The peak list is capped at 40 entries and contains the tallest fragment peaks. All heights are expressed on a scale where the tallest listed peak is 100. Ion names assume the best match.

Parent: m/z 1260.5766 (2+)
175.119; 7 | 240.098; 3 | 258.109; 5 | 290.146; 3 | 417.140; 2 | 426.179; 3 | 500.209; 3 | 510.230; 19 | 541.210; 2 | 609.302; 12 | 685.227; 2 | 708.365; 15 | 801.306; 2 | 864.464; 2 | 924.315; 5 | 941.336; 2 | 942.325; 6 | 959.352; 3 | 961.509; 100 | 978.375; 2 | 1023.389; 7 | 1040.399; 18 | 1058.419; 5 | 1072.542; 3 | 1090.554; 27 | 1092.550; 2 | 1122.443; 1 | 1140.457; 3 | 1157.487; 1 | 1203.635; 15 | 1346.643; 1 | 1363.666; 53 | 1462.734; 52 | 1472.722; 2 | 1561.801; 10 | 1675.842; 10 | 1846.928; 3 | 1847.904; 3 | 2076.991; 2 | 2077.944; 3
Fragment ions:
mz,ion
175.119,y1
290.146,y2
510.230,y4
609.302,y5
708.365,y6
864.464,y8
961.509,y9
1090.554,y10
1203.635,y11
1363.666,y12
1462.734,y13
1561.801,y14
1675.842,y15
1846.928,y17
258.109,b2
959.352,b8
1058.419,b9
1157.487,b10
1072.542,y10-H2O
1346.643,y12-NH3
240.098,b2-H2O
426.179,b3-H2O
541.210,b4-H2O
941.336,b8-H2O
942.325,b8-NH3
1040.399,b9-H2O
1140.457,b10-NH3
417.140,WDD internal
Likeliest peptide: EQWDDGNNVVC[+57.0215]LEPGVVVGYDR
Probability correct: 0.99
Calculated monoisotopic mass: 2519.1387 Da
Error: -0.0 ppm
Explained intensity: 92%
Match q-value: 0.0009
Protein match: Arginine deiminase (arcA, P13981)
Residues: 353-374
Neutral mass: 2519.139 Da
Stretches of unproven order: E1-Q2, W3-D5, G6-N7, G15-V16, G19-Y20

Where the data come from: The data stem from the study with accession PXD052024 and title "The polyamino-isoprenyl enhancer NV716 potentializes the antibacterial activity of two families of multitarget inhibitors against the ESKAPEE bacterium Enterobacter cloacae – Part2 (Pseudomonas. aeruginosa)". Sample origin: Pseudomonas aeruginosa BWHPSA046. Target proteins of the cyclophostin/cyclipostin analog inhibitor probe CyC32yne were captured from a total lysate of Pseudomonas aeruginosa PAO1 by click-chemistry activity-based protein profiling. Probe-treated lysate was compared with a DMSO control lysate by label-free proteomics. Sample conditions: strain: PAO1; material: total cell lysate; extract: streptavidin enrichment of desthiobiotin-clicked proteins. Proteins were proteolysed with trypsin. Note that the instrument was Q Exactive Plus. The software merged each recognised isotope cluster into one peak at charge 1.